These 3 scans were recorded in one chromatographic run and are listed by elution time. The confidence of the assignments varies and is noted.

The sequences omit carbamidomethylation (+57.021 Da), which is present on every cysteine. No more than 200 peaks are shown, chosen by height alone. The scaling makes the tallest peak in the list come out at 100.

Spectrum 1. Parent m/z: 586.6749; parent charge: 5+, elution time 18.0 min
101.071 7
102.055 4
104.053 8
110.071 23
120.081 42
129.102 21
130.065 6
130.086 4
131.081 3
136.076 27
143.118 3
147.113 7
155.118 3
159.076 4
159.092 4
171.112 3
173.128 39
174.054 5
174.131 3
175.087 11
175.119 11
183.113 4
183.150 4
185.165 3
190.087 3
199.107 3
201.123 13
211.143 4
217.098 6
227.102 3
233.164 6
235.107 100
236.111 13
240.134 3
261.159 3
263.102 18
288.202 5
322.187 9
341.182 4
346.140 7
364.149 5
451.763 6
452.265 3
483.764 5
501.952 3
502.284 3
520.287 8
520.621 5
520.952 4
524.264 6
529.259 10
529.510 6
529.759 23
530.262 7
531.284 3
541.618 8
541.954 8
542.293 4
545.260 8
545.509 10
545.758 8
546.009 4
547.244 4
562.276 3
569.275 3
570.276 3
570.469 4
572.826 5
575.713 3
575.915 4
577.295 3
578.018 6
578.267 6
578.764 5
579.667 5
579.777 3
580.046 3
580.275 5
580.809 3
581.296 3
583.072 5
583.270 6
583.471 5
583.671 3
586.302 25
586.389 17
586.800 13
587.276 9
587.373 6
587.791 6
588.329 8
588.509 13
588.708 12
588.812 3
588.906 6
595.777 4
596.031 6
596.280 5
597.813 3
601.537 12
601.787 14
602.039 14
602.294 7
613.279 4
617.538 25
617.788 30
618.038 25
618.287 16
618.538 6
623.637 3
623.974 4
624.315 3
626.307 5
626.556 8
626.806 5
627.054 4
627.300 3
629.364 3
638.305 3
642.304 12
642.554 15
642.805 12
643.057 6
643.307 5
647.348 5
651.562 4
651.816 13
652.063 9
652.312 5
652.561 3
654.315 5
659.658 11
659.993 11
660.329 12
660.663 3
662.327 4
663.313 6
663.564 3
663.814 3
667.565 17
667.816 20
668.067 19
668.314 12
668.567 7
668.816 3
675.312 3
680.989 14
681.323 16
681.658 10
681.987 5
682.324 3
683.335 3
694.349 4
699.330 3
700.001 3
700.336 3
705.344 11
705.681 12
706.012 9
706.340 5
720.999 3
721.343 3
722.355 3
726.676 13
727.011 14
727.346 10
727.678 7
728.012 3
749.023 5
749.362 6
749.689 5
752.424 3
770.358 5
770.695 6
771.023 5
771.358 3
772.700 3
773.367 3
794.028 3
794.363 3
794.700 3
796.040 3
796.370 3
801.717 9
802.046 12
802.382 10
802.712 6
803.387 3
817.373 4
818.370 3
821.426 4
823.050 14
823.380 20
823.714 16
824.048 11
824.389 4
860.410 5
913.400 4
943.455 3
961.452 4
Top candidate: DFTVSAMHGDMDQKERDVIM(ox)REFR
P(correct): 70%
Next best: DFTVSAMHGDM(ox)DQKERDVIMREFR [10%]; DFTVSAM(ox)HGDMDQKERDVIMREFR [10%]
These differ only in where the modification sits.
Peak labels under the best match: imm Q 101.071 | imm E 102.055 | imm M 104.053 | imm H 110.071 | imm F 120.081 | y1 175.119 | a2 235.107 | a2 isotope 236.111 | b2 263.102 | y2 322.187 | b3-H2O 346.140 | b3 364.149 | y7-CH4SO(2+) 451.763 | y7-CH4SO(2+) isotope 452.265 | y7(2+) 483.764 | y12(3+) 541.618 | y12(3+) isotope 541.954 | y12(3+) 2nd isotope 542.293 | parent-H2O(5+) 583.072 | parent-NH3(5+) 583.270 | parent-NH3(5+) isotope 583.471 | parent-NH3(5+) 2nd isotope 583.671 | y14(3+) 623.637 | y14(3+) isotope 623.974 | y16(3+) 680.989 | y16(3+) isotope 681.323 | y16(3+) 2nd isotope 681.658 | y16(3+) 3rd isotope 681.987 | y17(3+) 726.676 | y17(3+) isotope 727.011 | y17(3+) 2nd isotope 727.346 | y17(3+) 3rd isotope 727.678 | y18(3+) 770.358 | y18(3+) isotope 770.695 | y18(3+) 2nd isotope 771.023 | y18(3+) 3rd isotope 771.358 | y19(3+) 794.028 | y19(3+) isotope 794.363 | y19(3+) 2nd isotope 794.700 | y20(3+) 823.050 | y20(3+) isotope 823.380 | y20(3+) 2nd isotope 823.714 | y20(3+) 3rd isotope 824.048

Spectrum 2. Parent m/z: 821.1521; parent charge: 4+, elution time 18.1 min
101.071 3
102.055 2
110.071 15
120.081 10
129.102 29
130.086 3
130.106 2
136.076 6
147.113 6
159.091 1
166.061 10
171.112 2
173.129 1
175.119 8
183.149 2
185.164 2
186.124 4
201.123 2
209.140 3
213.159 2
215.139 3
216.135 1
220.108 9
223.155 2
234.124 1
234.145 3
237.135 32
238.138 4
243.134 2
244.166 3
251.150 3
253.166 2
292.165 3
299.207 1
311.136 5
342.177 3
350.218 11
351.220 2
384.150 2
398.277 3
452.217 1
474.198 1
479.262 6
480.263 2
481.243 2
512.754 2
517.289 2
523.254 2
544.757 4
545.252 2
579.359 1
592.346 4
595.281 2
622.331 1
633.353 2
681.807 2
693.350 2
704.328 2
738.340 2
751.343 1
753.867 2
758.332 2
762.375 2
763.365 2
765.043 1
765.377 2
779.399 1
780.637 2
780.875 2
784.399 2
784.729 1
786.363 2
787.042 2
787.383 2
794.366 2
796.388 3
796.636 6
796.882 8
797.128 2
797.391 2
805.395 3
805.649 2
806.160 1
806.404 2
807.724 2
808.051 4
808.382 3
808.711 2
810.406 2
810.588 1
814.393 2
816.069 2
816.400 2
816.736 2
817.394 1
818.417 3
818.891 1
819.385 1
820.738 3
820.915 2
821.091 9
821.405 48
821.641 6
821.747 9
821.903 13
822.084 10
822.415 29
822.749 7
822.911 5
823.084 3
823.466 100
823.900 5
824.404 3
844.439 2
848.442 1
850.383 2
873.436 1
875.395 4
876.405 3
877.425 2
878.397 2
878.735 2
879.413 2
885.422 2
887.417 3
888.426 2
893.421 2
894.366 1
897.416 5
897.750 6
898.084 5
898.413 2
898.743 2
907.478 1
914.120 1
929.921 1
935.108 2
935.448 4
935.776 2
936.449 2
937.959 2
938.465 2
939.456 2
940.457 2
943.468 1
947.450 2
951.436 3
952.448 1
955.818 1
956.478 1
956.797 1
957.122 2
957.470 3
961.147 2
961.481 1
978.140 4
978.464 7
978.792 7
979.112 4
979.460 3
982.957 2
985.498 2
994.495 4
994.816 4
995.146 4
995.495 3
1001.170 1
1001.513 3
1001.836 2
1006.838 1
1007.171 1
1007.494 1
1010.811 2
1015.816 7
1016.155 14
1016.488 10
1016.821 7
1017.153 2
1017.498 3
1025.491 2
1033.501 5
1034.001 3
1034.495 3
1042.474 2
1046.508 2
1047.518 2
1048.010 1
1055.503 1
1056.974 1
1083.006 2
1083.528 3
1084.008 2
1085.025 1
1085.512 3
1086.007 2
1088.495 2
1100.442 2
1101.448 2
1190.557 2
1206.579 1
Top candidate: VHIEIGPDGRVTGEADVEFATHEEAVAAM(ox)SK
P(correct): 99%
PTMs: oxidation on M29
Precursor mass error: +3.7 ppm
Bonds covered: 18 of 30
Peak labels: imm E 102.055 | imm H 110.071 | imm F 120.081 | y1-H2O 129.102 | y1-NH3 130.086 | y1-H2O isotope 130.106 | y1 147.113 | a2 209.140 | y2-H2O 216.135 | y2 234.145 | b2 237.135 | b2 isotope 238.138 | b3 350.218 | b3 isotope 351.220 | y4 452.217 | b4 479.262 | b4 isotope 480.263 | y10-CH4SO(2+) 512.754 | y5 523.254 | y10(2+) 544.757 | b5 592.346 | y11(2+) 595.281 | y6 622.331 | y7 693.350 | y13(2+) 704.328 | y23(3+) 807.724 | b16(2+) 823.900 | b16(2+) isotope 824.404 | b17(2+) 873.436 | y25(3+) 878.397 | y25(3+) isotope 878.735 | b25(3+) 887.417 | y26(3+) 897.416 | y26(3+) isotope 897.750 | y26(3+) 2nd isotope 898.084 | y26(3+) 3rd isotope 898.413 | y27(3+) 935.108 | y27(3+) isotope 935.448 | y27(3+) 2nd isotope 935.776 | b18(2+) 937.959 | b18(2+) isotope 938.465 | y9 951.436 | y28(3+) 978.140 | y29(3+) 1015.816 | y29(3+) isotope 1016.155 | y29(3+) 2nd isotope 1016.488 | y29(3+) 3rd isotope 1016.821 | y10 1088.495

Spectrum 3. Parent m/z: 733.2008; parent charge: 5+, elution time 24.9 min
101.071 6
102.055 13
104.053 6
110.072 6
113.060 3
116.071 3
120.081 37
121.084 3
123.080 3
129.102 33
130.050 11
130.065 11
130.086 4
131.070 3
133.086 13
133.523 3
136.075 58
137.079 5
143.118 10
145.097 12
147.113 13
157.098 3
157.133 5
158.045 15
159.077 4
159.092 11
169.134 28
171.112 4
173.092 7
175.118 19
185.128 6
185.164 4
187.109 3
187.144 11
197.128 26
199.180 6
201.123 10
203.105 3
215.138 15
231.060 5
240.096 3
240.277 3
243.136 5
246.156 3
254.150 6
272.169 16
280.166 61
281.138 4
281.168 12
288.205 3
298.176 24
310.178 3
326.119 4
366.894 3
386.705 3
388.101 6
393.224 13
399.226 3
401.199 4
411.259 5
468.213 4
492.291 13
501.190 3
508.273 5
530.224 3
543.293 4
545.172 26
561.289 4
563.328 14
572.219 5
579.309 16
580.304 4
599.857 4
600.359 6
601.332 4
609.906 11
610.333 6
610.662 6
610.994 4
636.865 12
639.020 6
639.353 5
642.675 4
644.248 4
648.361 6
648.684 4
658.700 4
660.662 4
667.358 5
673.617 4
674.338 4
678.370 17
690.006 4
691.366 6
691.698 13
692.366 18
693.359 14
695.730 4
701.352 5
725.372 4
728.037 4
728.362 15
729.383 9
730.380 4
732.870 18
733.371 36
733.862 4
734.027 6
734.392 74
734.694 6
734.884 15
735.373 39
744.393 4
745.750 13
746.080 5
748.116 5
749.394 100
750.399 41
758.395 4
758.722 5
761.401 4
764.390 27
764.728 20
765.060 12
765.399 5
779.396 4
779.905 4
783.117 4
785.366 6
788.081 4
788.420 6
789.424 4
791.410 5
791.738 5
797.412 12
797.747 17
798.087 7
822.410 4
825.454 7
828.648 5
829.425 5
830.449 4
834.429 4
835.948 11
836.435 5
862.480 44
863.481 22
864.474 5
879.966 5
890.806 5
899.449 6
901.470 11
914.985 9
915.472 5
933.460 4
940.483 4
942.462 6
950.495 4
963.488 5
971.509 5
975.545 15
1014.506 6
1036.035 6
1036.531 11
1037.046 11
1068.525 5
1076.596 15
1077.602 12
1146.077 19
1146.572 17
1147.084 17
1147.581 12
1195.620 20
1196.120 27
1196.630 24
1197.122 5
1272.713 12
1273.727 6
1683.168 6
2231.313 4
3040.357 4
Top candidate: IRDSAGQKGTGKWTAISALEYGVPVTLIGEAVFAR
P(correct): 99%
PTMs: none
Precursor mass error: +1.3 ppm
Bonds covered: 22 of 34
Peak labels: imm Q 101.071 | imm E 102.055 | imm F 120.081 | imm F isotope 121.084 | int. GV-CO 129.102 | imm Y 136.075 | imm Y isotope 137.079 | int. IG-CO 143.118 | int. TA-CO 145.097 | int. GV 157.098 | int. AI-CO 157.133 | int. SA 159.077 | imm W 159.092 | int. VP-CO 169.134 | int. IG 171.112 | int. TA 173.092 | y1 175.118 | int. AI 185.128 | int. TL-CO 187.144 | int. VP 197.128 | int. IS 201.123 | int. TL 215.138 | y2 246.156 | int. GVP 254.150 | int. PVT-H2O 280.166 | int. PVT-H2O isotope 281.168 | int. PVT 298.176 | y3 393.224 | int. SALE 401.199 | int. PVTL 411.259 | y4 492.291 | b5 543.293 | y5 563.328 | b18(3+) 610.333 | b18(3+) isotope 610.662 | b18(3+) 2nd isotope 610.994 | y12(2+) 636.865 | y6 692.366 | b13(2+) 693.359 | b7 728.362 | b14-H2O(2+) 734.884 | b14-NH3(2+) 735.373 | y7 749.394 | y7 isotope 750.399 | b22(3+) 764.390 | b22(3+) isotope 764.728 | b22(3+) 2nd isotope 765.060 | b22(3+) 3rd isotope 765.399 | b15(2+) 779.396 | b23(3+) 797.412 | b23(3+) isotope 797.747 | b23(3+) 2nd isotope 798.087 | b16(2+) 835.948 | y8 862.480 | y8 isotope 863.481 | y24(3+) 864.474 | b18(2+) 914.985 | b19(2+) 971.509 | y9 975.545 | b10 1014.506 | b20(2+) 1036.035 | b20(2+) isotope 1036.531 | y10 1076.596 | y10 isotope 1077.602 | b22(2+) 1146.077 | b22(2+) isotope 1146.572 | b22(2+) 2nd isotope 1147.084 | b22(2+) 3rd isotope 1147.581 | b23(2+) 1195.620 | b23(2+) isotope 1196.120 | b23(2+) 2nd isotope 1196.630 | b23(2+) 3rd isotope 1197.122 | y12 1272.713 | y12 isotope 1273.727

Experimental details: Source organism: Homo sapiens. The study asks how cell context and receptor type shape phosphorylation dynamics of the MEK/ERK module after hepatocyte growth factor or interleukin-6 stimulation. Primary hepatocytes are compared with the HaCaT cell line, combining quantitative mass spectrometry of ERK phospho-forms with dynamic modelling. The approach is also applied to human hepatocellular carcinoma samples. Digestion: trypsin. Tandem mass spectra were obtained by HCD.